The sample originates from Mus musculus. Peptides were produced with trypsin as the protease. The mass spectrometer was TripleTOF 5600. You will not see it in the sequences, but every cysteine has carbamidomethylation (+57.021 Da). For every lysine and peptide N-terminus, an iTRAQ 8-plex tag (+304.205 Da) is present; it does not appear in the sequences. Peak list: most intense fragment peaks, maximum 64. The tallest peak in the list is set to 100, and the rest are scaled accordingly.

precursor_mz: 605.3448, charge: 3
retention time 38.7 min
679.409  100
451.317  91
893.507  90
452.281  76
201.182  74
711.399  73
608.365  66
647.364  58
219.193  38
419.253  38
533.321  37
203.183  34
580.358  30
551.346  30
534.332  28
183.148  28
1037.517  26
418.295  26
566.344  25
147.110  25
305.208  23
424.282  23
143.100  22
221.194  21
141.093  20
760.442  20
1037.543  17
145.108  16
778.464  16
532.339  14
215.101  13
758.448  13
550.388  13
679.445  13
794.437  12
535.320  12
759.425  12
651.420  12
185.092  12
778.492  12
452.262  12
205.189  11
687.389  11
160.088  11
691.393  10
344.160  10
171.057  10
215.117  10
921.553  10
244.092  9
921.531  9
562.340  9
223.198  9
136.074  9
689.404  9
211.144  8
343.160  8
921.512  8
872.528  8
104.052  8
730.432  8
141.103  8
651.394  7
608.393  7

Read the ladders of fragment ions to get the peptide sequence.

The 3+ precursor at m/z 605.3448 corresponds to a neutral mass of 1813.013 Da.

y fragments, read from the C-terminus, starting with one water and one proton (19.018):
y1 451.317: +432.299 = K(+304.21)
y2 580.358: +129.041 = E
y3 711.399: +131.041 = M
y5 921.531: +210.132 = tentatively L/I + P, order unknown
From the last y ion to the whole peptide (MH+): 892.49 = residues left unassigned

Take a proton (1.007) as the start and read the b series from the N-terminus:
b1 452.281: +451.274 = F with the terminal +304.21
b2 551.346: +99.065 = V
b3 608.365: +57.019 = G
b4 679.409: +71.044 = A
b5 778.464: +99.055 = V
b6 893.507: +115.043 = D

Reading, N- to C-terminus: FVGAVD[210.132 Da]MEK (unresolved stretches are given as masses).

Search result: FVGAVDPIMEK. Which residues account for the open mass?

210.132 = PI (calculated 210.137)
Calculated mass 1813.027 Da; observed 1813.013 Da.

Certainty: 0.99
Peak labels: 451.317 -> y1, 580.358 -> y2, 711.399 -> y3, 921.531 -> y5, 452.281 -> b1, 551.346 -> b2, 608.365 -> b3, 679.409 -> b4, 778.464 -> b5, 893.507 -> b6, 562.340 -> y2-H2O, 452.262 -> y5-H2O++, 424.282 -> a1, 183.148 -> internal PI-CO, 211.144 -> internal PI, 215.101 -> internal VD, 343.160 -> internal GAVD, 104.052 -> Imm-M